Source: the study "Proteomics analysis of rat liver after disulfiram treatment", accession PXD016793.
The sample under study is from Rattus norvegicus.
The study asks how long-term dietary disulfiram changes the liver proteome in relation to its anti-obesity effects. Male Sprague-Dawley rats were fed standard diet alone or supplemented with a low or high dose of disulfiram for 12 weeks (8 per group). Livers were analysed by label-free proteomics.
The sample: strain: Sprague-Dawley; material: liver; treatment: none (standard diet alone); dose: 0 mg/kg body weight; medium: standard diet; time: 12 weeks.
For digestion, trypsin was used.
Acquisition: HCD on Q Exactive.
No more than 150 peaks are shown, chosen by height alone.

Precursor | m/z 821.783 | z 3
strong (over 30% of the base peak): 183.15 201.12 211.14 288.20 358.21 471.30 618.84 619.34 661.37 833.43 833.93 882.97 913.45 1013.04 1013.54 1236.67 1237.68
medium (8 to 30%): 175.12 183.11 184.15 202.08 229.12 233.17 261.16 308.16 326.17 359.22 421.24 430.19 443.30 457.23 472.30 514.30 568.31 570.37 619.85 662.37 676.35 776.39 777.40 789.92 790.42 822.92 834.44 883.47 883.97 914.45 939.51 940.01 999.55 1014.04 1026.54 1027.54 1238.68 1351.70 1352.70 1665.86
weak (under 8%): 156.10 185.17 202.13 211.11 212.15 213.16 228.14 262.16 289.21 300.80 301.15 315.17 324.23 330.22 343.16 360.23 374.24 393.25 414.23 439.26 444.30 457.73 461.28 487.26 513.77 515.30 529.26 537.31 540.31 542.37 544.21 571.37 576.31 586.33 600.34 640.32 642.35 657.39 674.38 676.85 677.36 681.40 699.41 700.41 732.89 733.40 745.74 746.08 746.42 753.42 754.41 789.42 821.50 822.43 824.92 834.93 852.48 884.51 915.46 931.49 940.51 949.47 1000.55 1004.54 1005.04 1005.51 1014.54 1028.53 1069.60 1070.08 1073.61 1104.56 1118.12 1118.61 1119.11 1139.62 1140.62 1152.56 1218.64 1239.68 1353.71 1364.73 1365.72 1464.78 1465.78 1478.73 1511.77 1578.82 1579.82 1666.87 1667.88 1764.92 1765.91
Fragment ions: y1 +R (175.12), y2 +L (288.20), y4 +PE (514.30), y5 +F (661.37), y6 +D (776.39), y7 +H (913.45), y7++ (457.23), y8 +L (1026.54), y8++ (513.77), y9 +L (1139.62), y10 +P (1236.67), y10++ (618.84), y11 +D (1351.70), y11++ (676.35), y12 +L (1464.78), y12++ (732.89), y13 +N (1578.82), y13++ (789.92), y14 +S (1665.86), y14++ (833.43), y15 +V (1764.92), y15++ (882.97), y16++ +L (939.51), y17++ +F (1013.04), y19++ +PI (1118.12), b2 +EV (229.12), b3 +P (326.17), b4 +I (439.26), b5 +F (586.33), b6 +L (699.41), b9 +VSN (999.55), y14-NH3++ (824.92), y17-NH3++ (1004.54), b2-H2O (211.11), b3-H2O (308.16), b4-H2O (421.24), b5-H2O (568.31), b6-H2O (681.40), a2 (201.12), internal-PI-CO (183.15), internal-LV-CO (185.17), internal-SN (202.08), internal-PI (211.14), internal-LV (213.16), internal-NL (228.14), internal-IF-CO (233.17), internal-IF (261.16), internal-VSN (301.15), internal-SNL (315.17), internal-PLL (324.23), internal-NLD (343.16), internal-PIF (358.21), internal-FLV (360.23), internal-IFL (374.24), internal-LVSN (414.23), internal-SNLD (430.19), internal-PLLH (461.28), internal-PIFL (471.30), internal-FPEL (487.26), internal-PLLHD (576.31), internal-PI-CO 13C (184.15), a2 13C (202.13), internal-PI 13C (212.15), internal-IF 13C (262.16), y2 13C (289.21), internal-PIF 13C (359.22), y7++ 13C (457.73), internal-PIFL 13C (472.30), y4 13C (515.30), y10++ 13C (619.34), y10++ 13C2 (619.85), y5 13C (662.37), y11++ 13C (676.85), y11++ 13C2 (677.36), b6 13C (700.41), y12++ 13C (733.40), y6 13C (777.40), y13++ 13C (790.42), y14++ 13C (833.93), y14++ 13C2 (834.44), y14++ 13C3 (834.93), y15++ 13C (883.47), y15++ 13C2 (883.97), y7 13C (914.45), y7 13C2 (915.46), y16++ 13C (940.01), y16++ 13C2 (940.51), b9 13C (1000.55), y17-NH3++ 13C (1005.04), y17++ 13C (1013.54), y17++ 13C2 (1014.04), y17++ 13C3 (1014.54), y8 13C (1027.54), y9 13C (1140.62), y10 13C (1237.68), y10 13C2 (1238.68), y10 13C3 (1239.68), y11 13C (1352.70), y11 13C2 (1353.71), y12 13C (1465.78), y13 13C (1579.82), y14 13C (1666.87), y14 13C2 (1667.88), y15 13C (1765.91)
Candidates:
1) EVPIFLVSNLDPLLHDFPELR: 0.99
Modified residues: none; Formula: C116H179N27O32; Theoretical neutral mass: 2462.3209 Da; Bonds covered: 18 of 20; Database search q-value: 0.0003; Protein: Immunity-related GTPase family M protein (Irgm, Q6AYC2); Location: 227-247; Species: Rattus norvegicus; Observed mass: 2462.327 Da; Order not shown by the fragments: E1-V2, P18-E19